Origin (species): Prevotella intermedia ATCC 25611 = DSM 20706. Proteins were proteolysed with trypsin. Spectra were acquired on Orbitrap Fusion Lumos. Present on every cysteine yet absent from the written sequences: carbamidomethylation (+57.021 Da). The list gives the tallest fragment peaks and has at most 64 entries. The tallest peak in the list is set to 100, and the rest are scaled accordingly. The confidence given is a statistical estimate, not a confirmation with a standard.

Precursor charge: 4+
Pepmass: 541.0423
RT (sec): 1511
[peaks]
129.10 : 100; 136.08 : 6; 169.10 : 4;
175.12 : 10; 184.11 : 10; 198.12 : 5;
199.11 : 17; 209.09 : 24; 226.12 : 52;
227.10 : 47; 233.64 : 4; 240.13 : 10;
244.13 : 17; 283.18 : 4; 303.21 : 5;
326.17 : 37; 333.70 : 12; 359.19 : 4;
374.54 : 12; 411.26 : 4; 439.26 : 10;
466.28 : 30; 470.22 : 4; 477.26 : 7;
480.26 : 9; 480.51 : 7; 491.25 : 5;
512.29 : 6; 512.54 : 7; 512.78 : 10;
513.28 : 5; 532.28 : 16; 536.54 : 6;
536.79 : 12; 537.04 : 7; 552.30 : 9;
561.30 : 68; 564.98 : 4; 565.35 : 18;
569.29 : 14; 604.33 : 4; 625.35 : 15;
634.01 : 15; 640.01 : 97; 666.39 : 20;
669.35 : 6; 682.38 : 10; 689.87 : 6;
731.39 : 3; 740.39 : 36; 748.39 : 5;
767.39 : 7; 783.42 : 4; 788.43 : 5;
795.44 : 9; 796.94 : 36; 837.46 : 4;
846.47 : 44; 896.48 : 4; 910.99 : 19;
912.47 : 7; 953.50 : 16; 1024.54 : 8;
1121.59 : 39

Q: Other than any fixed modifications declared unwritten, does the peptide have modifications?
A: No modification to report.

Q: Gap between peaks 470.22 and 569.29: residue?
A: Delta = 99.07; match: valine (V) (residue mass 99.07).

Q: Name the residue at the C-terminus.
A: Arginine, written R.

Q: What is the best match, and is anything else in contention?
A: DKPEVITEKPAGTETVYKR, probability 99%

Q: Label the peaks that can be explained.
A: [(136.08, "imm. Y"), (169.10, "internal-PA"), (175.12, "y(1)"), (226.12, "b(2)-18"), (227.10, "b(2)-17"), (233.64, "y(3)^2"), (244.13, "b(2)"), (283.18, "y(4)^2"), (303.21, "y(2)"), (326.17, "internal-PEV"), (333.70, "y(5)^2"), (359.19, "internal-TEK"), (374.54, "y(10)^3"), (439.26, "internal-PEVI"), (466.28, "y(3)"), (470.22, "b(4)"), (477.26, "y(8)^2"), (480.26, "y(17)^4"), (480.51, "y(17)^4 iso1"), (512.29, "y(18)^4"), (512.54, "y(18)^4 iso1"), (536.54, "precursor-18^4"), (536.79, "precursor-17^4"), (537.04, "precursor-17^4 iso1"), (552.30, "y(10)-18^2"), (561.30, "y(10)^2"), (565.35, "y(4)"), (569.29, "b(5)"), (625.35, "y(11)^2"), (640.01, "y(17)^3"), (666.39, "y(5)"), (669.35, "internal-PEVITE"), (682.38, "b(6)"), (689.87, "y(12)^2"), (731.39, "y(13)-18^2"), (740.39, "y(13)^2"), (748.39, "b(14)^2"), (783.42, "b(7)"), (795.44, "y(6)"), (796.94, "y(14)^2"), (837.46, "y(15)-18^2"), (846.47, "y(15)^2"), (896.48, "y(7)"), (910.99, "y(16)^2"), (912.47, "b(8)"), (953.50, "y(8)"), (1024.54, "y(9)"), (1121.59, "y(10)")]